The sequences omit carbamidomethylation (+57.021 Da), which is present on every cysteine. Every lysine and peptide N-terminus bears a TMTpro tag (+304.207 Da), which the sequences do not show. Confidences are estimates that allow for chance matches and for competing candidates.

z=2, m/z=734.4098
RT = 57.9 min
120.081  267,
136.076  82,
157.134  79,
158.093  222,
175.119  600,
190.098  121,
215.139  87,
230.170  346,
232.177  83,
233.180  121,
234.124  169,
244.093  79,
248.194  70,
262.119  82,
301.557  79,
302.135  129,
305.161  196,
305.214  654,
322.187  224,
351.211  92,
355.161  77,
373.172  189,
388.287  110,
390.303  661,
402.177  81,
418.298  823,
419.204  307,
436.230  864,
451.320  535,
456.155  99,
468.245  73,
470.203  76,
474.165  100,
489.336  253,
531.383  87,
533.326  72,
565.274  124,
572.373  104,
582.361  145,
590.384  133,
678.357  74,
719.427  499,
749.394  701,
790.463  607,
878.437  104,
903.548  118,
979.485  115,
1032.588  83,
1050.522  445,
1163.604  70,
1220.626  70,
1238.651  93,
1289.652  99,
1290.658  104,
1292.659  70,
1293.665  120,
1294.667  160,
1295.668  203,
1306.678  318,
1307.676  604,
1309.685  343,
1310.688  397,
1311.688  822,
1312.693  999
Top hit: IATEAIENFR [0.99]
Elemental formula: C59[13C]7H107N15[15N]2O20 | Monoisotopic mass: 1466.8054 Da | Mass error: -0.2 ppm | Explained intensity: 55% | Bond coverage: 9 of 9 | Order not fixed by the main ion series: none
Assignments: [(120.081, "immonium F"), (158.093, "y1-17"), (175.119, "y1"), (234.124, "int(NF-28)"), (244.093, "int(EN)"), (262.119, "int(NF)"), (302.135, "int(ATE)"), (305.161, "y2-17"), (305.214, "whole tag"), (322.187, "y2"), (373.172, "int(ATEA)"), (390.303, "a1"), (418.298, "b1"), (419.204, "y3-17"), (436.230, "y3"), (489.336, "b2"), (565.274, "y4"), (572.373, "b3-18"), (590.384, "b3"), (678.357, "y5"), (719.427, "b4"), (749.394, "y6"), (790.463, "b5"), (878.437, "y7"), (903.548, "b6"), (979.485, "y8"), (1032.588, "b7"), (1050.522, "y9")]

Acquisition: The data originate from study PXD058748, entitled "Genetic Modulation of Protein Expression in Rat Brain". The sample material stems from Rattus norvegicus. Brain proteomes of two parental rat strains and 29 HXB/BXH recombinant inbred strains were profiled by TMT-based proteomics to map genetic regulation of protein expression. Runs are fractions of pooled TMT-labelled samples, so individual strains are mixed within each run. Sample conditions: material: whole brain. Digestion protease: trypsin. Which instrument and fragmentation? Orbitrap Fusion and HCD.